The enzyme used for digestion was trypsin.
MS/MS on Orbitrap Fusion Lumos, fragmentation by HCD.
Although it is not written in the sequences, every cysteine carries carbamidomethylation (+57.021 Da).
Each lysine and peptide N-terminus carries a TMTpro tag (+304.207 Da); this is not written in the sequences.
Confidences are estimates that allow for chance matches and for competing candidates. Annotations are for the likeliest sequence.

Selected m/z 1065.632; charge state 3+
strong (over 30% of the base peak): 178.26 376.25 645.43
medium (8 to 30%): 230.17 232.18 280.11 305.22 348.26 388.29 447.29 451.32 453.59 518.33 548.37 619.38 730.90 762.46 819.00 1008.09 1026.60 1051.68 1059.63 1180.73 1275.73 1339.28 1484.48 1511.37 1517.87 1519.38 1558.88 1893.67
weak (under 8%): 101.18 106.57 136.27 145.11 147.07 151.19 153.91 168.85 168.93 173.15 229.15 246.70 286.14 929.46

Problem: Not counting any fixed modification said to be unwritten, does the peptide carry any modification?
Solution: None.

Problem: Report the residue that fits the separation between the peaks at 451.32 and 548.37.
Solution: Spacing 97.05 -> proline (P), residue mass 97.05.

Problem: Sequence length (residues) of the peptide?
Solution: A total of 21 residues.

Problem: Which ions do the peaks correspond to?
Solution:
451.32: y1 +K
548.37: y2 +P
645.43: y3 +P
1558.88: y11
1008.09: y15^2+
1339.28: y18^2+ +TKE
376.25: b1 +A
447.29: b2 +A
518.33: b3 +A
619.38: b4 +T
1051.68: b5 +K
1180.73: b6 +E
762.46: b9^2+ +PVF
819.00: b10^2+ +I
1275.73: b18^2+
348.26: a1
1059.63: precursor-H2O^3+
305.22: cleaved tag

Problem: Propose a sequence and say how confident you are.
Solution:
#1 AAATKEPVFIPRPGITYEPPK (0.99)

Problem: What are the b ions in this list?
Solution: b1, b2, b3, b4, b5, b6, b9, b10 and b18.

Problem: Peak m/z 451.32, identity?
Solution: The signal at m/z 451.32 corresponds to y1, namely the last residue (K), charge 1+.